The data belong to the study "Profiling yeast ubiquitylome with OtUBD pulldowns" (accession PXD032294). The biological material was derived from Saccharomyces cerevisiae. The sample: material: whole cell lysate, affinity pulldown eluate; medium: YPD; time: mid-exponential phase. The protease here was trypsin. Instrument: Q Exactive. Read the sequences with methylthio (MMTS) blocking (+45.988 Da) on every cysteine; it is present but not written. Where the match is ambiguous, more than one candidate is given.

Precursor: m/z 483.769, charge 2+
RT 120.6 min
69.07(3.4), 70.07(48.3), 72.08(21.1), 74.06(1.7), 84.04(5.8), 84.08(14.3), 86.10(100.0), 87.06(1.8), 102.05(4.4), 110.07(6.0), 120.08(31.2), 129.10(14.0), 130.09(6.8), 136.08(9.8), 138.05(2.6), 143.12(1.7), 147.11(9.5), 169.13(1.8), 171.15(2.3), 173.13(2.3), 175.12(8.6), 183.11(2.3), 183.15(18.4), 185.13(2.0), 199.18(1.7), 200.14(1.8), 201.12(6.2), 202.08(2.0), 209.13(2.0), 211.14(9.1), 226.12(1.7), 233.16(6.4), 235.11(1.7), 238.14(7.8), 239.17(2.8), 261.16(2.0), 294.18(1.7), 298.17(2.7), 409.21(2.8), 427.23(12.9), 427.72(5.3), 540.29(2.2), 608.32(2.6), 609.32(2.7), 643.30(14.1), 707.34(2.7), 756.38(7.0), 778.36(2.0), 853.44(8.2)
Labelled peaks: y1 +K at 147.11 | y3 +FD at 409.21 | y5 +SF at 643.30 | y6 +L at 756.38 | y7 +P at 853.44 | y7²⁺ at 427.23 | b2 +IP at 211.14 | y1-H2O at 129.10 | y1-NH3 at 130.09 | a2 at 183.15 | int LS-CO at 173.13 | int LS-H2O at 183.11 | int LS at 201.12 | int SF at 235.11 | int PLS at 298.17 | int PLSFFD at 707.34 | imm. P at 70.07 | imm. K-NH3 at 84.08 | imm. L/I at 86.10 | imm. F at 120.08
Candidate peptides:
- IPLSFFDK - very strong
Modifications: none | Chemical formula: C48H71N9O12 | Calculated mass: 965.5222 Da | Share of listed intensity explained: 73% | Cleavages seen: 5 of 7 | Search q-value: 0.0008 | Organism: Saccharomyces cerevisiae | Observed mass: 965.523 Da | Order not fixed by the main ion series: S4-F5, F6-D7